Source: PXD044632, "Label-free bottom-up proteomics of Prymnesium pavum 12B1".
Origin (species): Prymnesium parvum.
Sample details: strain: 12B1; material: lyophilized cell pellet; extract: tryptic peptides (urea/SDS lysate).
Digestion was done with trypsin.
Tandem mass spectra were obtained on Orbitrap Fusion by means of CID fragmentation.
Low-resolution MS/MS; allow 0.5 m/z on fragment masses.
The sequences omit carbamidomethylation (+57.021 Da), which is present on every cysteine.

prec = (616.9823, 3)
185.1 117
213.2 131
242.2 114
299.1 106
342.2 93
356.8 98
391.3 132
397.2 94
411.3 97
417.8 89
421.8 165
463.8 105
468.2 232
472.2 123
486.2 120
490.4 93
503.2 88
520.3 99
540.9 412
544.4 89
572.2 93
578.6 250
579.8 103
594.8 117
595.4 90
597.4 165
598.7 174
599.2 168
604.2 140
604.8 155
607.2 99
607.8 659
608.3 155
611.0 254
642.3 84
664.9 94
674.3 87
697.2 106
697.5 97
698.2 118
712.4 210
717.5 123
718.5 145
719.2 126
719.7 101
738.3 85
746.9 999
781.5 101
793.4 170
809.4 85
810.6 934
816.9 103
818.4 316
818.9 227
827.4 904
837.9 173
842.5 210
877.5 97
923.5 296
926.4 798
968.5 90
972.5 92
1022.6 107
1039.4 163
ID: DLKPENLLVDDEGHVR
Est. probability: 0.99
Formula: C79H129N23O28
Calculated mass: 1847.9377 Da
Precursor error: -6.8 ppm
Intensity explained: 46%
Cleavages seen: 10 of 15
From protein: cGMP-dependent protein kinase (AB1Y20_020340, A0AB34JUU7)
Residues: 768-783
Assigned peaks:
y3 +HVR	411.3
y4 +G	468.2
y5 +E	597.4
y6 +D	712.4
y6^2+	356.8
y7 +D	827.4
y8 +V	926.4
y8^2+	463.8
y9^2+ +L	520.3
y13^2+	746.9
y14^3+ +K	540.9
b7	810.6
b8 +L	923.5
b9 +V	1022.6
b15^2+	837.9
y7-H2O	809.4